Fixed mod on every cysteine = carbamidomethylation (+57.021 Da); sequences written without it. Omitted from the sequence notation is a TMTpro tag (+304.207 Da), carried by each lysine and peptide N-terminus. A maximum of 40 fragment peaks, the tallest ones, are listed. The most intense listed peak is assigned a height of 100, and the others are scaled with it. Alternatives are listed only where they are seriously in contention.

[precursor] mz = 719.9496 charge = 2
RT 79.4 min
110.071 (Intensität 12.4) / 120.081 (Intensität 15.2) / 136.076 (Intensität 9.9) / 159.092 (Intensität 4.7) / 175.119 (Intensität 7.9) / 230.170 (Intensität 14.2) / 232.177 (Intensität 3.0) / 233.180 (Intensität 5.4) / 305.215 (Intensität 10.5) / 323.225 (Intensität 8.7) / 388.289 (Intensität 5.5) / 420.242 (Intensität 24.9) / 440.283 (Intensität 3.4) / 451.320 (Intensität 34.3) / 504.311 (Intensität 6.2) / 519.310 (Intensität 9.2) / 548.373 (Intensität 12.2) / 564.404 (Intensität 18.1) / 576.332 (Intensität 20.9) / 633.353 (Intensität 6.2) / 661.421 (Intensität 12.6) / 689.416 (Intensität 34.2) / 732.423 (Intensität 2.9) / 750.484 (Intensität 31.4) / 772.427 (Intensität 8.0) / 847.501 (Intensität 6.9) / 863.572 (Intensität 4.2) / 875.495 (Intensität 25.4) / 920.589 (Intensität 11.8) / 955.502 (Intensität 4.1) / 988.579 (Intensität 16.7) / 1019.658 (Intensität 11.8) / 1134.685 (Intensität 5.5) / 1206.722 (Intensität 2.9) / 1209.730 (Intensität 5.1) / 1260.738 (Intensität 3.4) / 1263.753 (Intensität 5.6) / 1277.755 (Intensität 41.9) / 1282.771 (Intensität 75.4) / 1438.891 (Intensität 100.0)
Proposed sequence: DVGIWLK
Certainty: secure
Could also be: n/a
Mods: only the fixed ones | Chemical formula: C56[13C]14H113N11[15N]4O16 | Mass error: +0.4 ppm | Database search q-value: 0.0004 | From protein: LEM domain nuclear envelope protein 2 (Lemd2, A0ABK0LKT7) | Location: 320-326
Assigned peaks: y1 (451.320); y2 (564.404); y3 (750.484); y4 (863.572); y5 (920.589); y6 (1019.658); b1 (420.242); b2 (519.310); b3 (576.332); b4 (689.416); b5 (875.495); b6 (988.579); a4 (661.421); a5 (847.501); prec (1438.891); Imm-W (159.092); tag ion (305.215)

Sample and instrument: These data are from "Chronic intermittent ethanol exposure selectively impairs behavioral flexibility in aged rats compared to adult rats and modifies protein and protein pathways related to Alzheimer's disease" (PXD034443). Species: Rattus norvegicus. Sample conditions: material: hippocampus; time: young adult (8 weeks old at start); tmt mix: ethanol gavage and water gavage rats; fraction: 13. Proteins were subjected to digestion with trypsin. The instrument in this experiment was Q Exactive HF.